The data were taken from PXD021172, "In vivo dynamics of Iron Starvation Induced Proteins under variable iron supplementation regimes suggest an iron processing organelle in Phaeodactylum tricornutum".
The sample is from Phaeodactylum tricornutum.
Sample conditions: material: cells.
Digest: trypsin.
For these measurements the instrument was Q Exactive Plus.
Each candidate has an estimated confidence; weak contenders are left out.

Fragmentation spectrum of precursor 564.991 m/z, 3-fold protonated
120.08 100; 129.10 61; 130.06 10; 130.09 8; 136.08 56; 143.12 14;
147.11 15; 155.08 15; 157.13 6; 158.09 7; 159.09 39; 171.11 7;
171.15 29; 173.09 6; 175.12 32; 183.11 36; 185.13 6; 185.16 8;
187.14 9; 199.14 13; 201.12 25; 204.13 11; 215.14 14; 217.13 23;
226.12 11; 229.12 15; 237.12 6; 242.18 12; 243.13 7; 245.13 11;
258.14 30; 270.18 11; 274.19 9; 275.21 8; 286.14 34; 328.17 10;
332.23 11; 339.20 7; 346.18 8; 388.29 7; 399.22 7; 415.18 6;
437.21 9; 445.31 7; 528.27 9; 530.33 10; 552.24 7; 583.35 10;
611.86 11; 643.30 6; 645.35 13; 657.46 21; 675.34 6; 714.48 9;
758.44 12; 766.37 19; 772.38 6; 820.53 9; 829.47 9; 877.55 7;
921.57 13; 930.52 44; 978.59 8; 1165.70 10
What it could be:
#1 [Carbamidomethyl]-LDIEPFTYGLVLKK (75%)
#2 LD[Carbamidomethyl]IEPFTYGLVLKK (10%)
These differ only in where the modification sits.
From protein: Large ribosomal subunit protein uL10-like insertion domain-containing protein (PTTT1_LOCUS16988, A0A8J9X1H6)
Organism: Phaeodactylum tricornutum
Peak labels for the first candidate:
120.08: immonium F
129.10: y1-H2O
130.09: y1-NH3
136.08: immonium Y
143.12: a1
147.11: y1
171.11: b1
258.14: a2
270.18: internal GLV
275.21: y2
286.14: b2
328.17: internal PFT-H2O
346.18: internal PFT
388.29: y3
399.22: b3
528.27: b4
583.35: y10^2
657.46: y6
772.38: b6
820.53: y7
921.57: y8
1165.70: y10